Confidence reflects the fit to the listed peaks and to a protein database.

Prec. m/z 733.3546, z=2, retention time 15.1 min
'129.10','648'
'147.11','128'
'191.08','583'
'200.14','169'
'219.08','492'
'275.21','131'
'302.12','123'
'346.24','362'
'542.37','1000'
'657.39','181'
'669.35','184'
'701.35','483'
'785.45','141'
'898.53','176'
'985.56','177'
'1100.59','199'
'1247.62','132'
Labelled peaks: [(147.11, "y1"), (275.21, "y2"), (346.24, "y3"), (542.37, "y5"), (657.39, "y6"), (785.45, "y7"), (898.53, "y8"), (985.56, "y9"), (1100.59, "y10"), (1247.62, "y11"), (219.08, "b2"), (129.10, "y1-H2O"), (302.12, "b3-CH4SO"), (191.08, "a2"), (701.35, "precursor-CH4SO(2+)"), (200.14, "int AK")]
Best candidate: M(+15.99)AM(+15.99)DSLQDPVAKK
Chance of being right: 99%
Molecular formula: C60H104N16O22S2 | Precursor mass error: -0.4 ppm | Share of listed intensity explained: 97% | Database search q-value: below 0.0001 | Species: Caulobacter vibrioides | Precursor neutral mass: 1464.695 Da | Order taken from the database: M1-A2, P9-V10

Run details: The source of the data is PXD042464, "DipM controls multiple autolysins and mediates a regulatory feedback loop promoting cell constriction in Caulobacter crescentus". Organism of origin: Caulobacter vibrioides. The sample: strain: NA1000 derivative; material: cells; extract: anti-FLAG co-immunoprecipitation after formaldehyde crosslinking. Proteolytic enzyme: trypsin. Instrument: Q Exactive Plus, HCD.